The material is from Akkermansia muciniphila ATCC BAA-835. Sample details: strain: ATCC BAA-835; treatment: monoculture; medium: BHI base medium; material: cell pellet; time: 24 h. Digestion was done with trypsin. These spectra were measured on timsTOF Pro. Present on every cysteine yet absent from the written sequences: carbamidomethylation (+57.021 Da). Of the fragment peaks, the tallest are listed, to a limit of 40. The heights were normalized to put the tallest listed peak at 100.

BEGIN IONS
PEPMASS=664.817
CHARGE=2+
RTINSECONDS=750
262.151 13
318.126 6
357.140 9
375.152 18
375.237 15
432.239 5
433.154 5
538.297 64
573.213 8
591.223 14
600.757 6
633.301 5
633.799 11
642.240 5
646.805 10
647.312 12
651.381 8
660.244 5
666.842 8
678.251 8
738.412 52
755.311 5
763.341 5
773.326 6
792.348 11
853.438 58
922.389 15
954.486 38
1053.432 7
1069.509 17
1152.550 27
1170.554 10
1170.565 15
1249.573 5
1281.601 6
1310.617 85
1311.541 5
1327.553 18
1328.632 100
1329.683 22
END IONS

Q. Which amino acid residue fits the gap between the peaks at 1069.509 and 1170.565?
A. The residue mass of threonine (T) is 101.048, which matches the gap of 101.056.

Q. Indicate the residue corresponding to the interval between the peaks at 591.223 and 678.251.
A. They sit 87.028 apart, and that matches serine (S) (residue mass 87.032).

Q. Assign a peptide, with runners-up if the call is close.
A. {"TGTDTDSIYISR": "confident"}

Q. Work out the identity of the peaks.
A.
y2: 262.151
y3: 375.237
y4: 538.297
y5: 651.381
y6: 738.412
y7: 853.438
y8: 954.486
y9: 1069.509
y10: 1170.565
b4: 375.152
b6: 591.223
b7: 678.251
y10-H2O: 1152.550
b4-H2O: 357.140
b6-H2O: 573.213
b7-H2O: 660.244
b8-H2O: 773.326
precursor: 1328.632
TDT internal: 318.126
TDTD internal: 433.154

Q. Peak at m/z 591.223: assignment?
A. m/z 591.223 corresponds to b6, i.e. the first 6 residues (TGTDTD), charge 1+.